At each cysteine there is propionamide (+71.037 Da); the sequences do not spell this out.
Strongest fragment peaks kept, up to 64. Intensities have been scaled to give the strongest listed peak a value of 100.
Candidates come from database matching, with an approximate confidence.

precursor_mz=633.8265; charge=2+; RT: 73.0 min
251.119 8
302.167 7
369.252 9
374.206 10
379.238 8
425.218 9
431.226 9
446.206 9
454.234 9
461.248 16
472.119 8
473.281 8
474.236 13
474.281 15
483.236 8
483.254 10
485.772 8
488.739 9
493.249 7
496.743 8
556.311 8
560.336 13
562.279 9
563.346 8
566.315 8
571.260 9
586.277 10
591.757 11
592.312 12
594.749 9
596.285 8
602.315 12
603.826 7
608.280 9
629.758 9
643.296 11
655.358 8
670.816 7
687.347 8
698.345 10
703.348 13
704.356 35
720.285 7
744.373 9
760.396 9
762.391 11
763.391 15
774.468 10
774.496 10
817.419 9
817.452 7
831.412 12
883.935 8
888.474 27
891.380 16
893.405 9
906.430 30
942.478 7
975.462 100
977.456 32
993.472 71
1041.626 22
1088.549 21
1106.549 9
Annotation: 562.279 (y7), 374.206 (b3 +LPY), 473.281 (b4 +V), 762.391 (b7 +TMG), 906.430 (b9 +SG), 993.472 (b10 +S), 1106.549 (b11 +L), 556.311 (b5-H2O), 687.347 (b6-H2O), 744.373 (b7-H2O), 831.412 (b8-H2O), 975.462 (b10-H2O), 1088.549 (b11-H2O)
Possible identities:
- LPYVTMGSGSLAA (very high, 99%)
Mods: none; Intensity explained: 35%; Backbone bonds with an ion: 7 of 12; Protein: Proteasome subunit beta type-7 (PSMB7, Q99436); Protein's organism: Homo sapiens; Cleavage: one end was not made by the enzyme; Residues the ladder does not order: L1-Y3, T5-M6, S8-G9

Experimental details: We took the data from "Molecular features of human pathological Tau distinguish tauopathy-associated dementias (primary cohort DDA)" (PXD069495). The sample was taken from Homo sapiens. Pathological Tau was isolated from post-mortem brains of people with different tauopathies (Alzheimer disease, familial AD, chronic traumatic encephalopathy, corticobasal degeneration, Pick's disease, progressive supranuclear palsy, dementia with Lewy bodies) and healthy controls to map disease-specific post-translational modifications. This subset holds data-dependent acquisition runs of sarkosyl-insoluble Tau fractions from Alzheimer disease and chronic traumatic encephalopathy cases. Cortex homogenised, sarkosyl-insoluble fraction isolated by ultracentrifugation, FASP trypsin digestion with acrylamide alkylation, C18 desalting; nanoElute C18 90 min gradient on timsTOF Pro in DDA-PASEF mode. Conditions of this sample: material: cerebral cortex; clinical group: Alzheimer disease; extract: sarkosyl-insoluble fraction. Proteolytic enzyme: trypsin. Run on timsTOF Pro.